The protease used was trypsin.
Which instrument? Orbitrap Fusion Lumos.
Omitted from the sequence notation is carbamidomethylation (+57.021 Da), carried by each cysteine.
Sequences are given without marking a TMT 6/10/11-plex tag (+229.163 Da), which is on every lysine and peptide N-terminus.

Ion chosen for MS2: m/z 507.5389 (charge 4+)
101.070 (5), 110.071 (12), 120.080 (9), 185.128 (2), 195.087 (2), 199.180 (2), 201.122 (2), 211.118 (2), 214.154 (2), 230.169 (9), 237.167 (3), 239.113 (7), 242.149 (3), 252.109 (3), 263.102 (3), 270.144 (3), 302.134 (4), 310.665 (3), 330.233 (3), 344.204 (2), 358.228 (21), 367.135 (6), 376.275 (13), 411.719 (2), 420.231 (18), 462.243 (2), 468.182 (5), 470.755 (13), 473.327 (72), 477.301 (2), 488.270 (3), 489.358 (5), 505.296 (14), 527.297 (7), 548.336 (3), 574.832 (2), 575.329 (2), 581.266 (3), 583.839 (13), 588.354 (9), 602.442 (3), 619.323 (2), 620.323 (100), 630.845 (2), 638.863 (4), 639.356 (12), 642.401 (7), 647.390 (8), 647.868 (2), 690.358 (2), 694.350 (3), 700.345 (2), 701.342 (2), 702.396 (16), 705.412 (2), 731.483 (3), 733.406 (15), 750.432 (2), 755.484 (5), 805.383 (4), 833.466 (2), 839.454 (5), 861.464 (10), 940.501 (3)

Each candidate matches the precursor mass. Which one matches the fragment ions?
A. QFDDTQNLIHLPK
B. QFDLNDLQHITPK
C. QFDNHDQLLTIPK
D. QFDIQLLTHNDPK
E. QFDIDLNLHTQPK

Which one? D, QFDIQLLTHNDPK. Matched b and y ions per candidate: 6 for A, 8 for B, 7 for C, 17 for D and 8 for E.

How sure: 99%
Annotation: [(376.275, "y1"), (473.327, "y2"), (237.167, "y2++"), (588.354, "y3"), (702.396, "y4"), (839.454, "y5"), (420.231, "y5++"), (940.501, "y6"), (470.755, "y6++"), (527.297, "y7++"), (583.839, "y8++"), (647.868, "y9++"), (358.228, "b1"), (505.296, "b2"), (620.323, "b3"), (733.406, "b4"), (861.464, "b5"), (411.719, "y5-NH3++"), (462.243, "y6-NH3++"), (574.832, "y8-H2O++"), (575.329, "y8-NH3++"), (638.863, "y9-H2O++"), (639.356, "y9-NH3++"), (488.270, "b2-NH3"), (330.233, "a1"), (477.301, "a2"), (705.412, "a4"), (833.466, "a5"), (211.118, "int TH-CO"), (214.154, "int IQ-CO"), (239.113, "int TH"), (242.149, "int IQ"), (252.109, "int HN"), (263.102, "int FD"), (367.135, "int HND"), (468.182, "int THND"), (101.070, "immonium Q"), (110.071, "immonium H"), (120.080, "immonium F"), (230.169, "tag ion")]